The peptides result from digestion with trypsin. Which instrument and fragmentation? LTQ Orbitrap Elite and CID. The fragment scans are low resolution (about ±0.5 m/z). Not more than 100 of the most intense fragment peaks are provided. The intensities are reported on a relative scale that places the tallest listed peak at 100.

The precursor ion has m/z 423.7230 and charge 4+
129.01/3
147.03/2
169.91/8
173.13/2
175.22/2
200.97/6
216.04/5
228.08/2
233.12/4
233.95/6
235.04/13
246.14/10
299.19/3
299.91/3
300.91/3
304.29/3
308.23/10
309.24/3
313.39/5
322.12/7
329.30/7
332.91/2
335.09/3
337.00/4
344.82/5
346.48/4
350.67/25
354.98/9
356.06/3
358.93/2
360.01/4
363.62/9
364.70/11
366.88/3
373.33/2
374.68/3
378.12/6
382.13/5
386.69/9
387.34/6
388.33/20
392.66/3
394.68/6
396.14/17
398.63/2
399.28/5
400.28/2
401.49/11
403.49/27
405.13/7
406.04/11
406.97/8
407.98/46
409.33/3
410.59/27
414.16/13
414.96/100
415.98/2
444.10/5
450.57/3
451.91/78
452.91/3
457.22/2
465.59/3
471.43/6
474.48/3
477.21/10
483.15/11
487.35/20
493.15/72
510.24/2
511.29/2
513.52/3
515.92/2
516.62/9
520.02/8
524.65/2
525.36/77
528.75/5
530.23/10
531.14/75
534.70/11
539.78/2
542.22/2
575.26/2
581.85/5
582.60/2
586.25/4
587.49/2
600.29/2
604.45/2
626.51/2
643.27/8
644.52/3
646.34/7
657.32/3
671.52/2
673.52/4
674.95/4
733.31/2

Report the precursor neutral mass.
Neutral mass: 1690.863 Da; formula: (m/z − 1.00728) × 4.

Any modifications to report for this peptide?
Yes. Reportable: oxidation on M7.

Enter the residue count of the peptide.
Its length is 15 residues.

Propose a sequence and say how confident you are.
TNKGELM(ox)SSKPQEVK (high)

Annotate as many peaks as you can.
b2 at 216.04, y2 at 246.14, y9 3+ at 350.67, y6 2+ at 364.70, b7-H2O 2+ at 386.69, y10 3+ at 388.33, b7 2+ at 396.14, y7 2+ at 407.98, y8 2+ at 451.91, b13 3+ or b9 2+ at 483.15, y13 3+ at 493.15, y9 2+ at 525.36, b5 at 530.23, y14 3+ at 531.14, y5 at 600.29, b6 at 643.27

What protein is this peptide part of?
Thiosulfate oxidation carrier protein SoxY (BAE27_09465, A0A1E7YLW5), residues 142 to 156 (not unique: other genes encoding it, 2).

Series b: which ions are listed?
b2, b5, b6 and b7.

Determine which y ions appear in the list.
y2, y5, y6, y7, y8, y9, y10, y13 and y14.